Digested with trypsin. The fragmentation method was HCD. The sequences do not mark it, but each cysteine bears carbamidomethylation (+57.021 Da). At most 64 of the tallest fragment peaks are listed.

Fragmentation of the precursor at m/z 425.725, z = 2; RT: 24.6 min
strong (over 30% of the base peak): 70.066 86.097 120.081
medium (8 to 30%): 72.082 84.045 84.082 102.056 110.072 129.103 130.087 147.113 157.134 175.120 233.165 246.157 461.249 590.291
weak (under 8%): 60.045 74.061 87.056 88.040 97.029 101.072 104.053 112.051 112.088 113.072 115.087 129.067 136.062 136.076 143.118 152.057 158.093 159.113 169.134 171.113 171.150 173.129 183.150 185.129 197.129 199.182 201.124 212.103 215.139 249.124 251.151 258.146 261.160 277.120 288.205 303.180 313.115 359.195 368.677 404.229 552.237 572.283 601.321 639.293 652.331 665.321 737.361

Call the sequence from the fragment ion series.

The precursor at m/z 425.725 with charge 2+ has a neutral mass of 849.435 Da.

y ladder, starting at 19.018 for water plus a proton, read from the C-terminus:
y1 175.120: +156.102 = R
y2 246.157: +71.037 = A
y3 303.180: +57.023 = G
y4 404.229: +101.049 = T
y5 461.249: +57.020 = G
y6 590.291: +129.042 = E
y7 737.361: +147.070 = F
Beyond the last y ion, up to the whole peptide (MH+): 113.08 = L/I

The peptide in the match is LFEGTGAR, at 849.434 Da by calculation. Caveat: nothing in these steps tells L from I.

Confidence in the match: 99%
Interpreted peaks:
L/I immonium 86.097
F immonium 120.081
a2 233.165
y1 175.120
y6 590.291
E-H2O immonium 84.045
E immonium 102.056
y2 246.157
y5 461.249
T immonium 74.061
y7 737.361
b2 261.160
R-NH3 immonium 112.088
y4 404.229
y1-NH3 158.093
y6-H2O 572.283
y3 303.180